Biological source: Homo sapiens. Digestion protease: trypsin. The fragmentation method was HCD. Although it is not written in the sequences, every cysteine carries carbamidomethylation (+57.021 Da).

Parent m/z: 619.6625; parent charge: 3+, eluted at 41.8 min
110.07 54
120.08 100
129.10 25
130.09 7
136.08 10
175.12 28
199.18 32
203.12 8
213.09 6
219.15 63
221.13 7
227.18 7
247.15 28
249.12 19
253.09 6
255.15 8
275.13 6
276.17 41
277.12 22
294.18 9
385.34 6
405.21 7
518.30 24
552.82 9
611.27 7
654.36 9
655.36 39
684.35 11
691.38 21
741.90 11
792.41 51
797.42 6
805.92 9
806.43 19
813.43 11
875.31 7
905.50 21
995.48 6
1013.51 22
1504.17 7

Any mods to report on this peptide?
The answer is no.

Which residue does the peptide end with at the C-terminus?
R, that is, arginine.

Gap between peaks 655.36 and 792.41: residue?
The difference is 137.05, which corresponds to histidine (H), residue mass 137.06.

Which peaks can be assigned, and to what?
110.07,imm(H)
120.08,imm(F)
175.12,y1
219.15,a2
221.13,int. TF-CO
247.15,b2
249.12,int. TF
275.13,int. HH
276.17,y2
277.12,int. FE
405.21,y3
518.30,y4
552.82,y9++
655.36,y5
792.41,y6
805.92,y13++
905.50,y7

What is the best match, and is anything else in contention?
VFETFEAKIHHLETR - secure, 99%